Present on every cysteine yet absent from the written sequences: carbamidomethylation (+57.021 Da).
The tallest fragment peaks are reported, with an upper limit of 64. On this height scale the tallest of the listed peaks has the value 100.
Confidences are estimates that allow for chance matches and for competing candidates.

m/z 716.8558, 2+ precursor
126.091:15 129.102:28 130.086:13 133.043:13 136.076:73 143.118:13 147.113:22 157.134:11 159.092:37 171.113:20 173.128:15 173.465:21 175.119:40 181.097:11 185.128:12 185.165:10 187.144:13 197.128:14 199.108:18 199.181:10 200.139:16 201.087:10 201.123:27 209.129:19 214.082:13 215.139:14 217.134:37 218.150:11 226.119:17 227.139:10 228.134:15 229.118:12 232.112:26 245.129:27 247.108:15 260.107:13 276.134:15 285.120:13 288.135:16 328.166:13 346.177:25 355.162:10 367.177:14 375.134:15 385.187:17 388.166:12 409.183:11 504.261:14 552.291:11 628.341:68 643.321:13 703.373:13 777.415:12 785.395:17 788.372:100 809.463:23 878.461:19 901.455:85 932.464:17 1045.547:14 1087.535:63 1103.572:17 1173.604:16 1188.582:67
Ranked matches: {"FPTWLCPEQVR": "99%"}
Elemental formula: C66H97N17O17S
Calculated monoisotopic mass: 1431.6969 Da
Backbone bonds with an ion: 7 of 10
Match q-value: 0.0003
Measured neutral mass: 1431.697 Da
Residues whose order the peaks leave open: P7-V10
Peak labels:
126.091 15 unassigned
129.102 28 unassigned
130.086 13 unassigned
133.043 13 immonium C(cam)
136.076 73 unassigned
143.118 13 unassigned
147.113 22 unassigned
157.134 11 unassigned
159.092 37 immonium W
171.113 20 PT-CO internal
173.128 15 unassigned
173.465 21 unassigned
175.119 40 y1
181.097 11 PT-H2O internal
185.128 12 unassigned
185.165 10 unassigned
187.144 13 unassigned
197.128 14 unassigned
199.108 18 PT internal
199.181 10 unassigned
200.139 16 QV-CO internal
201.087 10 unassigned
201.123 27 unassigned
209.129 19 unassigned
214.082 13 unassigned
215.139 14 unassigned
217.134 37 a2
218.150 11 unassigned
226.119 17 unassigned
227.139 10 unassigned
228.134 15 QV internal
229.118 12 unassigned
232.112 26 unassigned
245.129 27 b2
247.108 15 unassigned
260.107 13 unassigned
276.134 15 unassigned
285.120 13 unassigned
288.135 16 TW internal
328.166 13 b3-H2O
346.177 25 b3
355.162 10 PEQ internal
367.177 14 PTW-H2O internal
375.134 15 unassigned
385.187 17 PTW internal
388.166 12 unassigned
409.183 11 unassigned
504.261 14 unassigned
552.291 11 unassigned
628.341 68 y5
643.321 13 y10^2+
703.373 13 unassigned
777.415 12 unassigned
785.395 17 unassigned
788.372 100 y6
809.463 23 unassigned
878.461 19 unassigned
901.455 85 y7
932.464 17 unassigned
1045.547 14 unassigned
1087.535 63 y8
1103.572 17 unassigned
1173.604 16 unassigned
1188.582 67 y9

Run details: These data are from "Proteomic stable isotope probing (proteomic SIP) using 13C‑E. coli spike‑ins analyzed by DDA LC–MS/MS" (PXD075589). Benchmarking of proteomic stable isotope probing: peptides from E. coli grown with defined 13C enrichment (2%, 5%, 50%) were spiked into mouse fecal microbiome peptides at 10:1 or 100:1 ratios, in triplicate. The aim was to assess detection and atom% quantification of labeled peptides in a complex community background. Protease: trypsin. Fragmentation was carried out by HCD, with Orbitrap Fusion as the instrument.